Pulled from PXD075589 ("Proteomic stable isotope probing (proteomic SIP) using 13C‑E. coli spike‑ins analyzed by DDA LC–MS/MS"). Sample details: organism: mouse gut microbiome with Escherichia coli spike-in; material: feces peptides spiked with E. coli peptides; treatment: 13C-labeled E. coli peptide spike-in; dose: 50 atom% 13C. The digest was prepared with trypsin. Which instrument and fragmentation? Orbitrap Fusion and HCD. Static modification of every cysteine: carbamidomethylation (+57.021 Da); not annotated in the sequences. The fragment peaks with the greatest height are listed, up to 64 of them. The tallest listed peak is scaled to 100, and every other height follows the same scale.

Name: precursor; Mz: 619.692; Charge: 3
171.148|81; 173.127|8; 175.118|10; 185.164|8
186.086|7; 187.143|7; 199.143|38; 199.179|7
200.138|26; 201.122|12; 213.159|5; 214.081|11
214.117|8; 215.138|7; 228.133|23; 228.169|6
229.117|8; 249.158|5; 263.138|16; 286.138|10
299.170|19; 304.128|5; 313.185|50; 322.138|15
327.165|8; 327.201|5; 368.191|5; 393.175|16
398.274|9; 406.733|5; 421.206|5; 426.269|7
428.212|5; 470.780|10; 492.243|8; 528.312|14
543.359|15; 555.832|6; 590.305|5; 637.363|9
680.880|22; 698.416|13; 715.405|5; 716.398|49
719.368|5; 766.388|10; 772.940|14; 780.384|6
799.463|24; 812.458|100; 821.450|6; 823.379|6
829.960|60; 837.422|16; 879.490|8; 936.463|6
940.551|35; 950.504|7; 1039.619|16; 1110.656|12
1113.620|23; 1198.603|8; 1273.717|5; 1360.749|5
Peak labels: 175.118 -> y1 +R, 543.359 -> y5, 715.405 -> y7 +GD, 812.458 -> y8 +P, 406.733 -> y8^2+, 940.551 -> y9 +K, 470.780 -> y9^2+, 1039.619 -> y10 +V, 1110.656 -> y11 +A, 555.832 -> y11^2+, 1273.717 -> y12 +Y, 637.363 -> y12^2+, 1360.749 -> y13 +S, 680.880 -> y13^2+, 716.398 -> y14^2+ +A, 772.940 -> y15^2+ +I, 829.960 -> y16^2+ +N, 879.490 -> y17^2+ +V, 199.143 -> b2 +VV, 313.185 -> b3 +N, 426.269 -> b4 +I, 821.450 -> y16-NH3^2+, 171.148 -> a2, 398.274 -> a4, 185.164 -> int. VI-CO, 200.138 -> int. NI-CO, 213.159 -> int. VI, 214.117 -> int. VN, 228.133 -> int. NI, 228.169 -> int. VK, 299.170 -> int. NIA, 304.128 -> int. ASY-H2O, 322.138 -> int. ASY, 327.201 -> int. VNI, 393.175 -> int. ASYA, 421.206 -> int. SYAV
Shortlist:
1. VVNIASYAVKPGDVIGVR 99%
Elemental formula: C84H141N23O24
Theoretical neutral mass: 1856.0520 Da
Stretches of unproven order: G12-D13, V14-V17